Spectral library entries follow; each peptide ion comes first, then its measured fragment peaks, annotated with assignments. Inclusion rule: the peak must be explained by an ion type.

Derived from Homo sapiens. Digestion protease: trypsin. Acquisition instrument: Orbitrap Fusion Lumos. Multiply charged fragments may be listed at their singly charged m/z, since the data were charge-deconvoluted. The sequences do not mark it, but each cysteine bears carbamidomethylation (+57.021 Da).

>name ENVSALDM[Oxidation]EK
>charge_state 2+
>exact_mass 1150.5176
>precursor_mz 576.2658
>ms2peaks
| 84.044 | 72 | immonium E-H2O
| 84.081 | 52 | immonium K-NH3
| 86.096 | 53 | immonium L/I
| 102.055 | 135 | a1
| 129.102 | 126 | y1-H2O
| 130.086 | 69 | y1-NH3
| 131.081 | 40 | int. SA-CO
| 147.113 | 189 | y1
| 159.076 | 65 | int. SA
| 187.109 | 57 | int. VS
| 216.099 | 135 | a2
| 226.083 | 539 | b2-H2O
| 244.094 | 638 | b2
| 258.146 | 104 | y2-H2O
| 276.157 | 92 | y2
| 325.152 | 130 | b3-H2O
| 343.163 | 117 | b3
| 359.196 | 138 | y3-CH4SO
| 423.190 | 160 | y3
| 474.220 | 160 | y4-CH4SO
| 538.221 | 345 | y4
| 587.308 | 204 | y5-CH4SO
| 651.303 | 467 | y5
| 658.344 | 433 | y6-CH4SO
| 722.341 | 494 | y6
| 745.376 | 858 | y7-CH4SO
| 809.375 | 1000 | y7
| 844.440 | 135 | y8-CH4SO
| 908.446 | 258 | y8
Assignment confidence: 99%